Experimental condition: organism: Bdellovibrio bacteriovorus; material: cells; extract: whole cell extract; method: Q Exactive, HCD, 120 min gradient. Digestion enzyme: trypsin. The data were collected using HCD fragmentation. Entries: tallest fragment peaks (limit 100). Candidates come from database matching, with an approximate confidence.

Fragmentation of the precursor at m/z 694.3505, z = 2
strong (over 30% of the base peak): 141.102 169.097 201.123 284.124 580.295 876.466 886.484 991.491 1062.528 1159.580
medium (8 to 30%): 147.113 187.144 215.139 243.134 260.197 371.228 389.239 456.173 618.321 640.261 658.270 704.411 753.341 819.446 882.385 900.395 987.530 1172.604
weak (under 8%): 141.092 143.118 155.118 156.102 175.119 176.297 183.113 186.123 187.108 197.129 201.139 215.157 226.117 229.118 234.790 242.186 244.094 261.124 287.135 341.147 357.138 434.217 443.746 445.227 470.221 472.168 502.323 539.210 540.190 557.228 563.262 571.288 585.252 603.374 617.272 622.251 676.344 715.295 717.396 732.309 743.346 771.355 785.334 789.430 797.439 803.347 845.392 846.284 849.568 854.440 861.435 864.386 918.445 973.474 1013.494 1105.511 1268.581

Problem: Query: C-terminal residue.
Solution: Lysine, i.e. K.

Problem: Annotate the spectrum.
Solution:
- 147.113: y1 +K
- 260.197: y2 +I
- 389.239: y3 +E
- 502.323: y4 +I
- 603.374: y5 +T
- 704.411: y6 +T
- 819.446: y7 +D
- 876.466: y8 +G
- 991.491: y9 +D
- 1062.528: y10 +A
- 1159.580: y11 +P
- 580.295: y11 2+
- 229.118: b2 +DI
- 785.334: b8
- 242.186: y2-H2O
- 371.228: y3-H2O
- 973.474: y9-H2O
- 571.288: y11-H2O 2+
- 201.123: a2
- 141.102: int(PA-CO)
- 169.097: int(PA)
- 187.144: int(TI-CO)
- 197.129: int(TI-H2O)
- 215.139: int(TI)
- 243.134: int(IE)
- 244.094: int(ADG)
- 284.124: int(PAD)
- 341.147: int(PADG)
- 445.227: int(TTIE)
- 456.173: int(PADGD)

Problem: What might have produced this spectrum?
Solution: DIPADGDTTIEIK, probability 99%

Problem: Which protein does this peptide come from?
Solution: Uncharacterized protein (B9G79_01040, A0A1Z3N4D9, Bdellovibrio bacteriovorus), residues 24 to 36; number of other genes with the same peptide: 2.

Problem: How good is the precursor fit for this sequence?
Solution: -1.0 ppm, based on a calculated m/z of 694.3512.

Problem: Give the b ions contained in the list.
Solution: b2 and b8.

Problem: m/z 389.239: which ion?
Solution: m/z 389.239 is y3: the last 3 residues (EIK), charge 1+.